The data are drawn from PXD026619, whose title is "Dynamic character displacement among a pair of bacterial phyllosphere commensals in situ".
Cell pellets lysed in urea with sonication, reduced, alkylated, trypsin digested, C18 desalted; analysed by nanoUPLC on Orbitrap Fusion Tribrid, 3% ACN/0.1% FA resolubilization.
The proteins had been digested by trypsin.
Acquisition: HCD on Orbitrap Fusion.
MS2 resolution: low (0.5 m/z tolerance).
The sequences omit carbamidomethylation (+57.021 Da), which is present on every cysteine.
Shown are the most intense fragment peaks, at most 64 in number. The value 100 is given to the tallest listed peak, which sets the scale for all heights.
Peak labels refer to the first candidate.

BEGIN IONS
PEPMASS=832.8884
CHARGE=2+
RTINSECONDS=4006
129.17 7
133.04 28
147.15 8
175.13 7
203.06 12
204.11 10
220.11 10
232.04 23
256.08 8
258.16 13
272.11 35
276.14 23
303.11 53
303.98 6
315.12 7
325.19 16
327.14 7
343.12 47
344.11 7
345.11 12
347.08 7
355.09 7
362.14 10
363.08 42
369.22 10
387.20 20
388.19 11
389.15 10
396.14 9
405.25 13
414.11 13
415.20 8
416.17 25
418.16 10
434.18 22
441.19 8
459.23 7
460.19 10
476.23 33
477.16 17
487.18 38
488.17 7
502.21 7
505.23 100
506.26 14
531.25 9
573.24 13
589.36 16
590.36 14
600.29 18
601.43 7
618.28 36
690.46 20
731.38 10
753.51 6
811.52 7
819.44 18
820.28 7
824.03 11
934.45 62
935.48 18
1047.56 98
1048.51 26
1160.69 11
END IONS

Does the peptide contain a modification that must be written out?
No, none.

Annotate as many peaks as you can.
y1+ +K = 147.15, y2+ +E = 276.14, y3+ +E = 405.25, y4+ +A = 476.23, y5+ +L = 589.36, y6+ +T = 690.46, y7+ +E = 819.44, y8+ +D = 934.45, y9+ +L = 1047.56, y10+ +I = 1160.69, b2+ +SD = 203.06, b3+ +C = 363.08, b4+ +A = 434.18, b5+ +A = 505.23, b6+ +I = 618.28, b7+ +L = 731.38, y1-H2O+ = 129.17, y2-H2O+ = 258.16, y3-H2O+ = 387.20, y4-NH3+ = 459.23, b3-H2O+ = 345.11, b4-H2O+ = 416.17, b5-H2O+ = 487.18, b6-H2O+ = 600.29, a2+ = 175.13, prec-H2O++ = 824.03, b5+ isotope = 506.26, b6-H2O+ isotope = 601.43, y7+ isotope = 820.28, y8+ isotope = 935.48, y9+ isotope = 1048.51

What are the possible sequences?
1) SDCAAILDETLAEEK, probability 99%

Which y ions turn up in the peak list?
y1, y2, y3, y4, y5, y6, y7, y8, y9 and y10.

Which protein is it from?
Ferritin-like domain-containing protein (N4G62_01625, A0ABU5LLC4, Sphingomonas sanguinis), residues 134 to 148; the same sequence is also encoded elsewhere (other genes: 4).

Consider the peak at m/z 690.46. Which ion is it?
The peak at m/z 690.46 is y6+: the last 6 residues (TLAEEK), charge 1+.

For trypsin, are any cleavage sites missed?
Zero missed sites.